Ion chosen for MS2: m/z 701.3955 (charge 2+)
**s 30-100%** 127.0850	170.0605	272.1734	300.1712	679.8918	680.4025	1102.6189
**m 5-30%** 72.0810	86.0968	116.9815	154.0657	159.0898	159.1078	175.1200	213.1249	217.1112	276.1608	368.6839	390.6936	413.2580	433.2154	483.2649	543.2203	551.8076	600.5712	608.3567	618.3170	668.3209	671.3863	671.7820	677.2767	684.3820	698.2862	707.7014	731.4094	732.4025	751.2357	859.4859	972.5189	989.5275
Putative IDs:
#1 WLLSK(+43.01)LQDTVR | 45%
Explained peaks: {"imm. V": 72.0810, "imm. L/I": 86.0968, "imm. W": 159.0898, "y1": 175.1200, "a2": 272.1734, "b2": 300.1712, "b3": 413.2580, "y9 2+": 551.8076, "y10 2+": 608.3567, "y5": 618.3170, "b5": 671.3863, "y6": 731.4094, "y8-NH3": 972.5189, "y8": 989.5275, "y9": 1102.6189}

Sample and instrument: Source organism: Haloferax mediterranei ATCC 33500. The protease here was trypsin. The spectra were recorded with CID fragmentation.